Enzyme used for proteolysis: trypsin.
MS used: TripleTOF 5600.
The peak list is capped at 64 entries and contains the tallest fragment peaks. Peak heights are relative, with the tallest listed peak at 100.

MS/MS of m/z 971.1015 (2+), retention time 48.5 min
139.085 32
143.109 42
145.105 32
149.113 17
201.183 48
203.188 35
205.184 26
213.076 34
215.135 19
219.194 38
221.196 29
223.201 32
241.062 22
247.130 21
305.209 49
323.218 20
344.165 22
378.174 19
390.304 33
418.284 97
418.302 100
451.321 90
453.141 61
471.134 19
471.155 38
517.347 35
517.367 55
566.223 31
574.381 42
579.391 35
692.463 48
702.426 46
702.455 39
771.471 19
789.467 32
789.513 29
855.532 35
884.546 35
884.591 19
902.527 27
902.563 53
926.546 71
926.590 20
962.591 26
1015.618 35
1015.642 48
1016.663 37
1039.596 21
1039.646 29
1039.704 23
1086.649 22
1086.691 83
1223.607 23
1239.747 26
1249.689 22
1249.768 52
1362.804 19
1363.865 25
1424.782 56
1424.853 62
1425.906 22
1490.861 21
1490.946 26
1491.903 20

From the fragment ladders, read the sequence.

The precursor ion (m/z 971.1015, charge 2+) has a neutral mass of 1940.188 Da.

With water plus a proton (19.018) as the starting point, the y ladder from the C-terminus reads:
y1 451.321: +432.303 = K(+304.21)
y3 692.463: +241.142 = possibly L/I + Q
y4 855.532: +163.069 = Y
y6 1039.646: +184.114 = possibly A + L/I
y8 1239.747: +200.101 = possibly L/I + S, or T + V
Step from the last y ion to MH+: 701.45 = an unassigned stretch

b ladder, read from the N-terminal end, beginning with a proton (1.007):
b1 418.302: +417.295 = L/I with the terminal +304.21
b2 517.367: +99.065 = V
b3 574.381: +57.014 = G
b4 702.455: +128.074 = Q
b5 789.467: +87.012 = S
b6 902.563: +113.096 = L/I
b7 1015.642: +113.079 = L/I
b8 1086.691: +71.049 = A
b9 1249.768: +163.077 = Y
Spacing between the final b ion and MH+ minus water: 673.42 = an unassigned stretch

That gives (itraq8)-LVGQSLLAY{241.142}K(itraq8); these steps do not settle the rest. L is written for L/I.

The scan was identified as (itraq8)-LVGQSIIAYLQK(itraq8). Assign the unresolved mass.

241.142 = LQ (calculated 241.143)
The peptide's calculated mass is 1940.192 Da.

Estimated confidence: 99%
Annotation:
390.304: a1
418.302: b1
451.321: y1
517.367: b2
574.381: b3
692.463: y3
702.455: b4
771.471: b5-H2O
789.467: b5
855.532: y4
884.546: b6-H2O
902.563: b6
926.546: y5
962.591: parent-NH3²⁺
1015.642: b7
1039.646: y6
1086.691: b8
1239.747: y8
1249.768: b9
1362.804: b10
1424.853: y10
1490.861: b11